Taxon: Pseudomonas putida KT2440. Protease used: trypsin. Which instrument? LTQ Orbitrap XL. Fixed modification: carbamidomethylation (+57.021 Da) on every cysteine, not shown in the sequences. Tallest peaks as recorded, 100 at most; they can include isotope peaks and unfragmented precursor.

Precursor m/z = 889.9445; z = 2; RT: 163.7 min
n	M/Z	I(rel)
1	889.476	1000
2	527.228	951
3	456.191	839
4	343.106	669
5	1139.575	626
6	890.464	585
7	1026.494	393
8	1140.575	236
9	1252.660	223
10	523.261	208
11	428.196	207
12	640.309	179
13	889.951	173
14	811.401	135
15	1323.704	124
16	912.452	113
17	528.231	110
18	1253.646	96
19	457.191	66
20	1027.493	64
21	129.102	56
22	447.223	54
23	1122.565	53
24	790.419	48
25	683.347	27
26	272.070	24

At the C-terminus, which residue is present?
K, lysine.

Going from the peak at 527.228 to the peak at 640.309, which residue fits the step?
A difference of 113.081 is observed; it matches leucine or isoleucine (L/I), residue mass 113.084.

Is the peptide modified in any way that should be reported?
Yes. To be listed: cyclisation to pyroglutamate on the N-terminus.

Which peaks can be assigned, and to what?
447.223 (y4), 683.347 (y6 +HV), 811.401 (y8 +GA), 912.452 (y9 +T), 1026.494 (y10 +N), 1139.575 (y11 +L), 1252.660 (y12 +I), 1323.704 (y13 +A), 272.070 (b2 +(pyro)-QC), 343.106 (b3 +A), 456.191 (b4 +L), 527.228 (b5 +A), 640.309 (b6 +I), 129.102 (y1-H2O), 428.196 (a4), 889.951 (prec++), 457.191 (b4 isotope), 528.231 (b5 isotope), 1027.493 (y10 isotope), 1140.575 (y11 isotope)

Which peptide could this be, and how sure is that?
#1 (pyro)-QCALAILNTGAHVDNAK (confidence 0.99)

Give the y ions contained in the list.
y4, y6, y8, y9, y10, y11, y12 and y13.

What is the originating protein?
AMP nucleosidase (PP_3662, Q88GQ6), residues 42 to 58.

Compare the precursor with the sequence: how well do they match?
Computed m/z 889.9463, giving -2.1 ppm error.

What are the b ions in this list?
b2, b3, b4, b5 and b6.